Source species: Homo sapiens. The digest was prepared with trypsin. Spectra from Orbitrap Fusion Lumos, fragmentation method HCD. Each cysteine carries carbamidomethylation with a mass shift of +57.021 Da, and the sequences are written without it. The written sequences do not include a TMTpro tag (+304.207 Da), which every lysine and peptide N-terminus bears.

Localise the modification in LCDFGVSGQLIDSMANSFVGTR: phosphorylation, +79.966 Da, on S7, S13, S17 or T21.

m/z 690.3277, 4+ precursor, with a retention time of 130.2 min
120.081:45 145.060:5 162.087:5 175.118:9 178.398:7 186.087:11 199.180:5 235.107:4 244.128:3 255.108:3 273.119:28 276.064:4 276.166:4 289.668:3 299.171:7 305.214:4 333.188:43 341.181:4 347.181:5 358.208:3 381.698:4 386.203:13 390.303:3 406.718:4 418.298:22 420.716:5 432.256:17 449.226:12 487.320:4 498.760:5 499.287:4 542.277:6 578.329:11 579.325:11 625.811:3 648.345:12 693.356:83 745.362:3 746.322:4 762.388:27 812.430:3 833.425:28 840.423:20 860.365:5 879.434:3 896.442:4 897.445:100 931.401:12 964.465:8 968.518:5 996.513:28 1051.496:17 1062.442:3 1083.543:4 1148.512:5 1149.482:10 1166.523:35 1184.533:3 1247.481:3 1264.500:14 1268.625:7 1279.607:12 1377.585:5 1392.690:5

Checked against y6 at 746.322, y7 at 860.365 and y8 at 931.401: S17 fits, no fit for S13. The signal assigned to y3 at 333.188, y4 at 432.256 and y5 at 579.325 is compatible with S17 and not with T21. The observation of y8 at 931.401, y10 at 1149.482 and y11 at 1264.500 is consistent with S17 and inconsistent with S7. The modification resides on S17; written in full, LCDFGVSGQLIDSMANS[Phospho]FVGTR.

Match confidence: secure
Matched peaks: 897.445 b5; 693.356 b3; 120.081 Imm-F; 333.188 y3; 1166.523 y11-H3PO4; 273.119 internal SGQ; 996.513 b6; 833.425 y8-H3PO4; 762.388 y7-H3PO4; 418.298 b1; 840.423 b4; 432.256 y4; 1051.496 y10-H3PO4; 1264.500 y11; 386.203 internal SGQL; 931.401 y8; 648.345 y6-H3PO4; 1279.607 y12-H3PO4; 579.325 y5; 186.087 internal GQ; 578.329 b2; 1149.482 y10; 175.118 y1; 964.465 y9-H3PO4; 299.171 internal GQL; 1268.625 b9; 968.518 a6; 860.365 y7; 145.060 internal SG; 1392.690 y13-H3PO4; 1377.585 y12; 305.214 intact tag; 1083.543 b7; 276.064 internal CD; 746.322 y6; 381.698 y7-H3PO4(2+); 276.166 y2; 1062.442 y9; 812.430 a4; 1247.481 y11-NH3; 390.303 a1; 879.434 b5-H2O; 244.128 internal GVS; 255.108 internal SGQ-H2O